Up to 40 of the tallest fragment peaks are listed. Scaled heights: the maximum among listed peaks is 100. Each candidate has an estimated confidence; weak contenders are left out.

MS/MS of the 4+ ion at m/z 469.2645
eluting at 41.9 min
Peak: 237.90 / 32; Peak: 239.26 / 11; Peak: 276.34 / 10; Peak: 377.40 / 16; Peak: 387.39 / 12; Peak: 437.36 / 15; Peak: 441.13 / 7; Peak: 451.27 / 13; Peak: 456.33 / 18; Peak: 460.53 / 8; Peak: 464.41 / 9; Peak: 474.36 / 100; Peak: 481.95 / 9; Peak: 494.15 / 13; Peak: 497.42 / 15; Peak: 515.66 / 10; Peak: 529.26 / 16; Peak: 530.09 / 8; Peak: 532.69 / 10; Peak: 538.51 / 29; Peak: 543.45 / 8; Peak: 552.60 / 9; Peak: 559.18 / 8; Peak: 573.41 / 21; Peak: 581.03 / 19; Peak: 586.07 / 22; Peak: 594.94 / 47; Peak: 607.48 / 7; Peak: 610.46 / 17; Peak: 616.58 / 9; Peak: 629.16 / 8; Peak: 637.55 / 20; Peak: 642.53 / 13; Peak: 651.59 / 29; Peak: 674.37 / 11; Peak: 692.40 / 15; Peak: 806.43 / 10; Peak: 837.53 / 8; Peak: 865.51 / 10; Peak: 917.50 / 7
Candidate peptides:
1. TPHTPGTPKSAILVPTEK (0.99)
Theoretical neutral mass: 1873.0309 Da; Mass error: -1.1 ppm; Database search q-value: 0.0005; From protein: Microtubule-associated protein (MAP2, A0A6J0SJ26); Measured neutral mass: 1873.029 Da; Residues the ladder does not order: T1-T4, P5-T7, S10-A11, E17-K18
Peak labels: 276.34 y2, 377.40 y3, 474.36 y4, 237.90 y4²⁺, 573.41 y5, 543.45 y10²⁺, 437.36 b4, 692.40 b7, 917.50 b9, 538.51 b11²⁺, 594.94 b12²⁺, 651.59 b13²⁺, 456.33 y4-H2O, 674.37 b7-H2O, 586.07 b12-H2O²⁺ or y17-H2O³⁺, 642.53 y12²⁺ or b13-H2O²⁺

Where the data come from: The sample is from Pogona vitticeps. The enzyme used for digestion was trypsin. Measured on Orbitrap Fusion Lumos. The fragment scans are low resolution (about ±0.5 m/z).